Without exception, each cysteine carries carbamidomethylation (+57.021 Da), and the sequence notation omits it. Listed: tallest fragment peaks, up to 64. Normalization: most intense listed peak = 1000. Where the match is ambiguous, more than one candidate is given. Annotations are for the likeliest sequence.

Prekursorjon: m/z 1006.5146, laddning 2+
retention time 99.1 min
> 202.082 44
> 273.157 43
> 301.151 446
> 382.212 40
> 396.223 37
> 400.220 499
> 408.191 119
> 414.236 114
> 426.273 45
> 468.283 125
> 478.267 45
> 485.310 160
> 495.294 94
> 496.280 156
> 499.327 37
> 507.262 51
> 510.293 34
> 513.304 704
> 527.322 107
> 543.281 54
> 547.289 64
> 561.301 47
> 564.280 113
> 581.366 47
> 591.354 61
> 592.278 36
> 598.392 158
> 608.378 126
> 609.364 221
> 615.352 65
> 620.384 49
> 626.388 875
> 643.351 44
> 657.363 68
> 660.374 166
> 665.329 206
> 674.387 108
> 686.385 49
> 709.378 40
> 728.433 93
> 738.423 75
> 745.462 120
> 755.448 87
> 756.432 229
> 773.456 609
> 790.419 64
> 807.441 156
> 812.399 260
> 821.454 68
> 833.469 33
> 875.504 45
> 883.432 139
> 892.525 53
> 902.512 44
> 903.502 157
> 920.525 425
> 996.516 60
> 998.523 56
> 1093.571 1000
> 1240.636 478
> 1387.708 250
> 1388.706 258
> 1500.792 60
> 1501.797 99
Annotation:
b5: 543.28
y5: 592.28
Top hit: DLSNIFQGILFATGECVK
Match confidence: 60%
Alternatives: something else - 40%
Likely also present: SNVVLLFFPLAFTGVCTK, charge 2, m/z 1007.05; its peaks: b2 202.08, b3 301.15, b4 400.22, y3 408.19, y4 507.26, b5 513.30, y5 564.28, b6 626.39, y6 665.33, b7 773.46, y7 812.40, y8 883.43, b8 920.53, y9 996.52, y10 1093.57, y11 1240.64, y12 1387.71, y13 1500.79

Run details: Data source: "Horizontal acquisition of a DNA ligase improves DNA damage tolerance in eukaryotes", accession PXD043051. The sample under study is from Adineta vaga. The sample: material: whole animal soluble protein extract. Cleavage enzyme: trypsin. Measured on timsTOF Pro.